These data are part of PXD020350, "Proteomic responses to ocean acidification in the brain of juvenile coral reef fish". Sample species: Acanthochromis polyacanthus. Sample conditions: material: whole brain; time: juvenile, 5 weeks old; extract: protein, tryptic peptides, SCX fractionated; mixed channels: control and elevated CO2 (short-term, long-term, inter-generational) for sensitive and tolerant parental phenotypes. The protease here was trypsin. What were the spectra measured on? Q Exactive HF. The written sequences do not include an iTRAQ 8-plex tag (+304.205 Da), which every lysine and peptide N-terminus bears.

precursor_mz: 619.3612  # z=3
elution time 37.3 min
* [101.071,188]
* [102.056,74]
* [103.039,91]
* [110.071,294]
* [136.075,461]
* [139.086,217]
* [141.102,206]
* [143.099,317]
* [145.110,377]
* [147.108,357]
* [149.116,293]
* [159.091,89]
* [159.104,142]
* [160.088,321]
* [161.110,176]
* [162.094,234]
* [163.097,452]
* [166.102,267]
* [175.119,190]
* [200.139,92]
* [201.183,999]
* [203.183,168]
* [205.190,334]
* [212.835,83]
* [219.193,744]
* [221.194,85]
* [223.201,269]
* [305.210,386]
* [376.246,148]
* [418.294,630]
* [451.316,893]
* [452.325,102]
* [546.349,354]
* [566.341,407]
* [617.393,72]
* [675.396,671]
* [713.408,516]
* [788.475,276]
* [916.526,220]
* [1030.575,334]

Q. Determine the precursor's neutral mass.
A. It comes to 1855.062 Da, via (m/z − 1.00728) × 3.

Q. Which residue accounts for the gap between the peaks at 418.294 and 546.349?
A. The step is 128.055; glutamine (Q) has residue mass 128.059 and matches it.

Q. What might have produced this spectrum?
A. LQELQNIFDK
Chance of being right: 0.99
Also possible: none in contention

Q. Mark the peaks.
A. {"101.071": "imm. Q", "102.056": "imm. E", "305.210": "whole tag", "418.294": "b1", "451.316": "y1", "546.349": "b2", "566.341": "y2", "675.396": "b3", "713.408": "y3", "788.475": "b4", "916.526": "b5", "1030.575": "b6"}